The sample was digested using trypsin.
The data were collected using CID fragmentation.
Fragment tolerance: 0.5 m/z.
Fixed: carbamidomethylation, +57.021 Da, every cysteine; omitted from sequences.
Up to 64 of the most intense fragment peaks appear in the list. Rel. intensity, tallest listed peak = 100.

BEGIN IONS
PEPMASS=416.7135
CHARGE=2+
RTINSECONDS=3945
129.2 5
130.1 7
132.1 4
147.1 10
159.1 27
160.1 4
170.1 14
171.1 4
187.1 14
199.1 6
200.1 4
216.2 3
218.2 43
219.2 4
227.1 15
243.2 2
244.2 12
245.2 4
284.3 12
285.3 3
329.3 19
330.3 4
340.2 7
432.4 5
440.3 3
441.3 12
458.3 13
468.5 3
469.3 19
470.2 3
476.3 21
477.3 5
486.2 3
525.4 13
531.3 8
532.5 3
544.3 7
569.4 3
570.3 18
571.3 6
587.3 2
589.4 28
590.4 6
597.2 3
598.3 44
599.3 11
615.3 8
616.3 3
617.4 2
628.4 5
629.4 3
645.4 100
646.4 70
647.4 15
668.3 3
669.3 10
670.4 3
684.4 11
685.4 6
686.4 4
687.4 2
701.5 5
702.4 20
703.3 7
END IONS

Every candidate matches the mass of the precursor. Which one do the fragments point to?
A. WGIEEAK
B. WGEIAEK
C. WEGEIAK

A. Matched b and y fragment ions: 9 for A, 6 for B and 5 for C.

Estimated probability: 0.99
Annotation: 129.2 y1-H2O, 130.1 y1-NH3, 147.1 y1, 216.2 a2, 218.2 y2, 227.1 b2-NH3, 244.2 b2, 329.3 a3 or y3-H2O, 458.3 a4 or y4-H2O, 476.3 y4, 477.3 y4+i, 486.2 b4, 587.3 a5, 589.4 y5, 590.4 y5+i, 615.3 b5, 616.3 b5+i, 628.4 y6-H2O, 646.4 y6, 647.4 y6+i, 668.3 b6-H2O, 686.4 b6, 687.4 b6+i